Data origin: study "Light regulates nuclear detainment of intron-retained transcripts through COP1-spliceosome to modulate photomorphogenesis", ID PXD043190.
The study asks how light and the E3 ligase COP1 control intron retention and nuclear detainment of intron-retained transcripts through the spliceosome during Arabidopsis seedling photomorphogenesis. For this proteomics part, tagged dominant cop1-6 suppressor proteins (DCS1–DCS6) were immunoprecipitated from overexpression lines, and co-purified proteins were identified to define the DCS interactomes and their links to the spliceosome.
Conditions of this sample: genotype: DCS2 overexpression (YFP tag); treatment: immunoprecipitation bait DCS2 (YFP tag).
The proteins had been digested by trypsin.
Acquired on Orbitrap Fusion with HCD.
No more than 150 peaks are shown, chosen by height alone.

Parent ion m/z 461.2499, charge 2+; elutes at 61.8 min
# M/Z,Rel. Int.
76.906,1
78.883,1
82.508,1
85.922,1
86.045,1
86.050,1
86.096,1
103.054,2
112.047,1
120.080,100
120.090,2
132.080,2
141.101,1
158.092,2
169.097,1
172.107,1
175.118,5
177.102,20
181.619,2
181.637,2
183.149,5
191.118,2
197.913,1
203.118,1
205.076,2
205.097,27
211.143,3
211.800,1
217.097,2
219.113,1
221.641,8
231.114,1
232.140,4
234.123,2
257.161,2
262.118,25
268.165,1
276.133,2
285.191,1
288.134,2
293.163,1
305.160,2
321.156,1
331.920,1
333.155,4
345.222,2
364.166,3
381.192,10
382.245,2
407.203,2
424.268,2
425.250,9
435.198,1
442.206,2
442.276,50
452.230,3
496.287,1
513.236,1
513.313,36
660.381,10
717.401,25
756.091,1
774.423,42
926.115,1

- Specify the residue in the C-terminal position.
  R, arginine.

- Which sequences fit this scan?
  FGGFAPIGR (prob. 99%)

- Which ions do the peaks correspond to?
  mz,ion
120.08,immonium F
442.28,y4
774.42,y8
513.31,y5
205.10,b2
262.12,b3
717.40,y7
177.10,a2
660.38,y6
425.25,y4-NH3
221.64,y4²⁺
175.12,y1
183.15,int. PI-CO
333.16,int. GGFA
232.14,y2
211.14,int. PI
424.27,y4-H2O
345.22,y3
234.12,a3
191.12,int. FA-CO
276.13,int. GFA
158.09,y1-NH3
257.16,y5²⁺
496.29,y5-NH3
268.17,int. PIG
141.10,int. AP-CO
86.10,immonium L/I
169.10,int. AP
219.11,int. FA

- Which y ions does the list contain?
  y1, y2, y3, y4, y5, y6, y7 and y8.